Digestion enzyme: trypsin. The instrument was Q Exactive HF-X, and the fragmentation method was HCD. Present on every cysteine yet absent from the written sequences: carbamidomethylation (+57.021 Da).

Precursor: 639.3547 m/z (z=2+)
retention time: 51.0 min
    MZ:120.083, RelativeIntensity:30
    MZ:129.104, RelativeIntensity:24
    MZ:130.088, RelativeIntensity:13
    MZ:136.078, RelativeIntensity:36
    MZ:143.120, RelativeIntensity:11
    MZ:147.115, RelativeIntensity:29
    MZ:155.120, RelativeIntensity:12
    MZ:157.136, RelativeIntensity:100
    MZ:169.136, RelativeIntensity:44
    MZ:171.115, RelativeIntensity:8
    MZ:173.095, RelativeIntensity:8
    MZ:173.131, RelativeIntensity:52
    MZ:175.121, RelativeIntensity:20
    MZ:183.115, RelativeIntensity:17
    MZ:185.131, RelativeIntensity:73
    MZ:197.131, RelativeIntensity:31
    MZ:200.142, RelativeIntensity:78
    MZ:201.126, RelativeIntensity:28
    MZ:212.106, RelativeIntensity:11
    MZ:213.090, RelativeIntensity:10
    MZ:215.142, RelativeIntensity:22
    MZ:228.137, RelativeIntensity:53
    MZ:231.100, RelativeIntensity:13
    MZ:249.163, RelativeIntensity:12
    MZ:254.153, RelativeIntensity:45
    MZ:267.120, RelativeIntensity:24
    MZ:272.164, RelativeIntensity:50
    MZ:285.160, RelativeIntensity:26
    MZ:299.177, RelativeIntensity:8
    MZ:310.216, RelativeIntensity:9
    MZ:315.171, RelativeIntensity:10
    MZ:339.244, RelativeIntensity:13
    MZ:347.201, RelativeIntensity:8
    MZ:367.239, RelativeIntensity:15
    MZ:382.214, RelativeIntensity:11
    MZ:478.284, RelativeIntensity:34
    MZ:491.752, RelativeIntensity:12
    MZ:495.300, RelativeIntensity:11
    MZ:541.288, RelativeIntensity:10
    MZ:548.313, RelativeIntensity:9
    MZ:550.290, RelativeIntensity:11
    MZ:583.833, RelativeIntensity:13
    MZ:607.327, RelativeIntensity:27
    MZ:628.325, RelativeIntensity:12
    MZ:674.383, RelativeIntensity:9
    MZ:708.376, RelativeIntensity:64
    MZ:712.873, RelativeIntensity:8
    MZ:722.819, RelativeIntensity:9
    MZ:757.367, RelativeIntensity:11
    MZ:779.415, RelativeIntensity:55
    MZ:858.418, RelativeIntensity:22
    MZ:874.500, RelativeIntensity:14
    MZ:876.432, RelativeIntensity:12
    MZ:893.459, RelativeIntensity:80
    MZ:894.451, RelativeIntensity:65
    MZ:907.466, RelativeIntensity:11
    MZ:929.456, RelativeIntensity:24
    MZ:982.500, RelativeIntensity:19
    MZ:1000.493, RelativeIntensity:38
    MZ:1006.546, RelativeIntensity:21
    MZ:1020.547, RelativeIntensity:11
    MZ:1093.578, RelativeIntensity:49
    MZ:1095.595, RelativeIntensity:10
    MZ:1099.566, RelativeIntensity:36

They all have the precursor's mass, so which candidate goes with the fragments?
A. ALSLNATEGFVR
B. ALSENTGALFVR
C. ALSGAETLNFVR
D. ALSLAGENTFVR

The answer is A.

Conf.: firm, 99%
Interpreted peaks: 157.136 (a2) | 893.459 (y8) | 200.142 (internal LN-CO) | 185.131 (b2) | 708.376 (y6) | 779.415 (y7) | 228.137 (internal LN) | 173.131 (internal LS-CO) | 272.164 (b3) | 1093.578 (y10) | 254.153 (b3-H2O) | 478.284 (y4) | 120.083 (Imm-F) | 201.126 (internal LS) | 607.327 (y5) | 1006.546 (y9) | 175.121 (y1) | 183.115 (internal LS-H2O) | 367.239 (b4-H2O) | 231.100 (internal TE) | 876.432 (y8-NH3) | 315.171 (internal SLN) | 213.090 (internal TE-H2O) | 299.177 (internal LNA) | 173.095 (internal AT)